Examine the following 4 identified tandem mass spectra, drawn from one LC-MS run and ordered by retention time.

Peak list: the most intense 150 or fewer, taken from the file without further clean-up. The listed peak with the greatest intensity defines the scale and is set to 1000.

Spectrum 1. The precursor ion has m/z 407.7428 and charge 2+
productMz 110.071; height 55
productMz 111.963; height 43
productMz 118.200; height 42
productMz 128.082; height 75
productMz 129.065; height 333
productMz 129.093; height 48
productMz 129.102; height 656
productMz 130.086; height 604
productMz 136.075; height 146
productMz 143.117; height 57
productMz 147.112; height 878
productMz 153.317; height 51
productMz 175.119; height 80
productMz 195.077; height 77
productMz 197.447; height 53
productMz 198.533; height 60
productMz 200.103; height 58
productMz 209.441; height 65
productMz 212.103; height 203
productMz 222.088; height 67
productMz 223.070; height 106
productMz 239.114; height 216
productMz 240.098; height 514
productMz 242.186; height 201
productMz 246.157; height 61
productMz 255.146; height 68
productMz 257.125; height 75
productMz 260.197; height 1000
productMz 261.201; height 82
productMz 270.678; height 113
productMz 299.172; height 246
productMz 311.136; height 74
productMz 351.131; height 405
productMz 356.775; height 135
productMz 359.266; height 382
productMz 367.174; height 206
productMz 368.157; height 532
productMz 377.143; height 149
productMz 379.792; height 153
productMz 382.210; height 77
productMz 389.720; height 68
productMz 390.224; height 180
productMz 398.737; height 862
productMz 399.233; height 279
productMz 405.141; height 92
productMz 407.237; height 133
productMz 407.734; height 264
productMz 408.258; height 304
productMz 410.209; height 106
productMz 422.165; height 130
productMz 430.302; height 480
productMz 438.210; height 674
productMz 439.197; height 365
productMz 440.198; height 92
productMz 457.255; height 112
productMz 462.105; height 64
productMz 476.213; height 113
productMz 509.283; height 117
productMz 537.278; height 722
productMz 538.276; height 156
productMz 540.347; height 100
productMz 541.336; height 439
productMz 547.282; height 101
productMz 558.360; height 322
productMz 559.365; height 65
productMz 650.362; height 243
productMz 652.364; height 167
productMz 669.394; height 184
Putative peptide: QQQAVLK, probability 0.99
Peak identities:
y1 147.112
y2 260.197
y3 359.266
y4 430.302
y5 558.360
b2 257.125
y1-H2O 129.102
y1-NH3 130.086
y2-H2O 242.186
y5-NH3 541.336
y6-NH3 669.394
b2-H2O 239.114
b2-NH3 240.098
b3-H2O 367.174
b3-NH3 368.157
b4-H2O 438.210
b4-NH3 439.197
b5-H2O 537.278
b6-H2O 650.362
prec-H2O++ 398.737
prec-NH3++ 399.233
internal QA 200.103
internal QAV 299.172
y2 13C 261.201
b4-NH3 13C 440.198
y5 13C 559.365

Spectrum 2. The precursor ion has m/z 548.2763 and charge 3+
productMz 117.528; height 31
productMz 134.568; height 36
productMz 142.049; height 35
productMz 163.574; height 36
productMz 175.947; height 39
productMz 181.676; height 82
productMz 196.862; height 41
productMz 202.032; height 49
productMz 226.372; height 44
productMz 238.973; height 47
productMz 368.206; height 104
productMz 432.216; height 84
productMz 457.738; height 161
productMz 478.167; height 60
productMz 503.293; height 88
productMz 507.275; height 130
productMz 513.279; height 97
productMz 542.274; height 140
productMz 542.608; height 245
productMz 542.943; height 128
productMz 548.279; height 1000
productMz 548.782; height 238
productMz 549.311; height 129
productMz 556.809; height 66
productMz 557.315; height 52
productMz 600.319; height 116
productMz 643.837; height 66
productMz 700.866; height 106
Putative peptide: QNNSSVVGERPVNDK, probability 0.90
Peak identities:
y8++ 457.738
y9++ 507.275
y10++ 556.809
y11++ 600.319
y12++ 643.837
y13++ 700.866
prec-H2O+++ 542.274
prec-NH3+++ 542.608
prec+++ 548.279
prec-NH3+++ 13C 542.943
y10++ 13C 557.315

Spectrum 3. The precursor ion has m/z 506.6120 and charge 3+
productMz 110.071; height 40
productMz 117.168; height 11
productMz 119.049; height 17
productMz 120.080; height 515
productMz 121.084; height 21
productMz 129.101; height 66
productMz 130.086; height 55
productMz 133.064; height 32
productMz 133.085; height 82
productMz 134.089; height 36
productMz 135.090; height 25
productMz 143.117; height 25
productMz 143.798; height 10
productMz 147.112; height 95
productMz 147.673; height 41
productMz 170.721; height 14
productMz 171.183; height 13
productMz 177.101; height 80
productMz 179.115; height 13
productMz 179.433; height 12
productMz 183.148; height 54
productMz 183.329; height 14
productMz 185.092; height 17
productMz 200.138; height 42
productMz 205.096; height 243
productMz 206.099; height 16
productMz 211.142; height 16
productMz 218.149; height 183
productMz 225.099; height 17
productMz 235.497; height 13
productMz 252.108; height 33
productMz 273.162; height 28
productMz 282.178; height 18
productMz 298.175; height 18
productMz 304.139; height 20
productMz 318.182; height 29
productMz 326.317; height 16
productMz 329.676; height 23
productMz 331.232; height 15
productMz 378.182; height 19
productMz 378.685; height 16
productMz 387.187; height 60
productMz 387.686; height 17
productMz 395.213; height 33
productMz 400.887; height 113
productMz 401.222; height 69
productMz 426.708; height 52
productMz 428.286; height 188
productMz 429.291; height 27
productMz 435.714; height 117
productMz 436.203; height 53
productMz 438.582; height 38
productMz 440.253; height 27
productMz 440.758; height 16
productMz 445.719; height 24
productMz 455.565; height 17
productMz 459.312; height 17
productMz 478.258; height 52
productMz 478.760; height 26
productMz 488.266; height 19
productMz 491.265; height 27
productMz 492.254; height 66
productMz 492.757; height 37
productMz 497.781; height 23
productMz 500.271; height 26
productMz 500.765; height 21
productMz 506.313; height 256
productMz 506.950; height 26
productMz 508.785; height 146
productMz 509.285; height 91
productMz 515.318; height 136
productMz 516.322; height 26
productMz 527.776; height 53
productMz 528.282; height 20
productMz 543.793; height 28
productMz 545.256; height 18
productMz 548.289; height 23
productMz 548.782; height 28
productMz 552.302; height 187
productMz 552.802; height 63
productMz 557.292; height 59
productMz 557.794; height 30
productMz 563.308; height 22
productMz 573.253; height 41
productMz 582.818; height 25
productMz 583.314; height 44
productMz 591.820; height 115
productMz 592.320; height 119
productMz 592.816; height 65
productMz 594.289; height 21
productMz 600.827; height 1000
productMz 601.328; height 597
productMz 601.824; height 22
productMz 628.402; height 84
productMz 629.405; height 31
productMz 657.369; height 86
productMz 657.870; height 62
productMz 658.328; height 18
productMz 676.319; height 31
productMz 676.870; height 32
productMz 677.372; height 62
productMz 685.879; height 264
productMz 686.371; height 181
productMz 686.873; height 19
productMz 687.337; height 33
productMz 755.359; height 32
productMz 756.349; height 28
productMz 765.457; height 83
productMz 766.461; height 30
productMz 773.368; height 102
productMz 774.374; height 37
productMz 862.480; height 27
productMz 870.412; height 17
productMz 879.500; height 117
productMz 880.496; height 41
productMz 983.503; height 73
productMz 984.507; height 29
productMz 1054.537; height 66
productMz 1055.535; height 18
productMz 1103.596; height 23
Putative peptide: FGLPSHNHLSPIAK, probability 0.99
Peak identities:
y1 147.112
y2 218.149
y3 331.232
y4 428.286
y5 515.318
y6 628.402
y7 765.457
y8 879.500
y8++ 440.253
y9++ 508.785
y10 1103.596
y10++ 552.302
y11++ 600.827
y11+++ 400.887
y12++ 657.369
y12+++ 438.582
y13++ 685.879
b2 205.096
b3 318.182
b8++ 445.719
b13++ 686.371
y1-H2O 129.101
y1-NH3 130.086
y2-H2O 200.138
y8-NH3 862.480
y9-NH3++ 500.271
y10-NH3++ 543.793
y11-H2O++ 591.820
y11-NH3++ 592.320
y13-H2O++ 676.870
y13-NH3++ 677.372
a2 177.101
internal LP-CO 183.148
internal PS 185.092
internal LP 211.142
internal SH 225.099
internal HN 252.108
internal PIA 282.178
internal LPS 298.175
internal PSHNH 573.253
H immonium 110.071
F immonium 120.080
F immonium 13C 121.084
b2 13C 206.099
y11+++ 13C 401.222
y4 13C 429.291
y8++ 13C 440.758
y9++ 13C 509.285
y5 13C 516.322
y10++ 13C 552.802
y11++ 13C 601.328
y6 13C 629.405
y12++ 13C 657.870
b13++ 13C 686.873
y7 13C 766.461
y8 13C 880.496

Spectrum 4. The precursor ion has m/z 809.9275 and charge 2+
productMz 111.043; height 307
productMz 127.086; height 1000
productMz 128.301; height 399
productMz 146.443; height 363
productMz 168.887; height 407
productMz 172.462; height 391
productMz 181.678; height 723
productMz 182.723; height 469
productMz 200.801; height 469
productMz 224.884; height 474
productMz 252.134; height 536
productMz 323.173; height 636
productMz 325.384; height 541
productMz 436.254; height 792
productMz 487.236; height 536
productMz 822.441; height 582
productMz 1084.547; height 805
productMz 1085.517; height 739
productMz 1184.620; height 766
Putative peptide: GPPALVFDFSQLEAK, probability 0.90
Peak identities:
y7 822.441
y9 1084.547
b3 252.134
b4 323.173
b5 436.254
a2 127.086

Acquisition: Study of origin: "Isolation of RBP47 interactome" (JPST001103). Sample organism: Arabidopsis thaliana. Conditions of this sample: material: leaf; extract: anti-GFP immunoprecipitate, on-bead tryptic digest. Digestion: trypsin. Acquired on LTQ Orbitrap.